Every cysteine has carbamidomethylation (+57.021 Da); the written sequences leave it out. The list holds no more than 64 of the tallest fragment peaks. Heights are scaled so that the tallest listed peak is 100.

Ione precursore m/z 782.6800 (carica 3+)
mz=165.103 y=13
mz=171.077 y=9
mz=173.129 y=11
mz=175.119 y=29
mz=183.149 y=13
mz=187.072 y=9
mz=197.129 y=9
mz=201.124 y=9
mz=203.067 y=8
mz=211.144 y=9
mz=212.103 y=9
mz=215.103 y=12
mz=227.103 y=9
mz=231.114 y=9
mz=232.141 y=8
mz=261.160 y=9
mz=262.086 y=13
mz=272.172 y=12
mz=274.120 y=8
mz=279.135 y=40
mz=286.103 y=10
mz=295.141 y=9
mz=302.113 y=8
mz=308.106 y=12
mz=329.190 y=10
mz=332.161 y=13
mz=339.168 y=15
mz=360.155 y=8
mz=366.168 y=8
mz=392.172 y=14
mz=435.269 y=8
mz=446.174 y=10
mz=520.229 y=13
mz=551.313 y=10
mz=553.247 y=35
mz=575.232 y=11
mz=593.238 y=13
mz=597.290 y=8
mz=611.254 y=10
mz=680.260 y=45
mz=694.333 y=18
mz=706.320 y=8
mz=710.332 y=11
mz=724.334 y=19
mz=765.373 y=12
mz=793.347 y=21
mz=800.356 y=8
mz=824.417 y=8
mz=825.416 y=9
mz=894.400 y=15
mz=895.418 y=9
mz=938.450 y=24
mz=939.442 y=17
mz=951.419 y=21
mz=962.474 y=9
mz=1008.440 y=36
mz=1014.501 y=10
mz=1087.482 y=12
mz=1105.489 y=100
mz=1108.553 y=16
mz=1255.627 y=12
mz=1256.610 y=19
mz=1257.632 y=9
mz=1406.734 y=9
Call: TCTTFIVDSTDPGGTLCQCGR, very strong, 99%
Modifications: only the fixed ones; Elemental formula: C94H152N28O36S3; Monoisotopic mass: 2345.0086 Da; Error: +4.1 ppm; Share of listed intensity explained: 49%; Bonds covered: 13 of 20
Peaks accounted for: y1 175.119; DS internal 203.067; PGG internal 212.103; VD internal 215.103; y2 232.141; FI internal 261.160; b2 262.086; LC internal 274.120; y3 392.172; b4-H2O 446.174; y4 520.229; y10²⁺ 553.247; b5-H2O 593.238; b5 611.254; y5 680.260; b6-H2O 706.320; b6 724.334; y6 793.347; y7 894.400; y8 951.419; y9 1008.440; y10-H2O 1087.482; y10 1105.489

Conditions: Organism of origin: Homo sapiens. Enzyme used for proteolysis: trypsin. Fragmentation method: HCD.